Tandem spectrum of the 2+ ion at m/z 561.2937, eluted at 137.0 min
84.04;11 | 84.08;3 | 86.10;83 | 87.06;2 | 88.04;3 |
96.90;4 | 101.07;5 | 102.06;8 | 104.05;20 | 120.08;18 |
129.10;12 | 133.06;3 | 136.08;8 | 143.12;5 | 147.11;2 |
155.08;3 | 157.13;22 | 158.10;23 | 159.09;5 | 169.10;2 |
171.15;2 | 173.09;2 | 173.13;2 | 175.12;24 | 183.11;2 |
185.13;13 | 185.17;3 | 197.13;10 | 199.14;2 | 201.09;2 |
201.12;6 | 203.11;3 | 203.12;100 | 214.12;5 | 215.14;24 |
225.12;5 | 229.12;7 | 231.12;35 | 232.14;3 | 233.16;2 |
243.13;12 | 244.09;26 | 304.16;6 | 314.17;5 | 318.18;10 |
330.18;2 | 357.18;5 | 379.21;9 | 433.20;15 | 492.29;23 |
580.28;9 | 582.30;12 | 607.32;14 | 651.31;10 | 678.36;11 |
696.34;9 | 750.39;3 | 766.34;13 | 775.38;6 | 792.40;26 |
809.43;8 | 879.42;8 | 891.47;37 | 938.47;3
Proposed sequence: MVVNADIFGR
Certainty: high
Monoisotopic mass: 1120.5699 Da | Precursor mass error: +2.6 ppm | Backbone bonds with an ion: 8 of 9 | Observed mass: 1120.573 Da | Stretches of unproven order: M1-V2
Peak annotations: a_2 at 203.12 | Imm-L/I at 86.10 | y_8 at 891.47 | b_2 at 231.12 | y_7 at 792.40 | y_1 at 175.12 | y_4 at 492.29 | Imm-M at 104.05 | Imm-F at 120.08 | y_5 at 607.32 | y_6 at 678.36 | internal IFG at 318.18 | y_3 at 379.21 | internal DI at 229.12 | y_5²⁺ at 304.16 | internal DI-CO at 201.12 | y_7-NH3 at 775.38 | internal VN at 214.12 | y_2 at 232.14 | Imm-D at 88.04 | Imm-N at 87.06 | b_3 at 330.18 | internal VV-CO at 171.15 | internal VV at 199.14

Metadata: Source species: Phormidium sp. OSCR. Sample details: material: cell pellet; treatment: 13C-bicarbonate (2% 13C); setting: stirred photobioreactor, 16:8 h light:dark. Digestion of the proteins employed trypsin. Instrument = Q Exactive; fragmentation = HCD.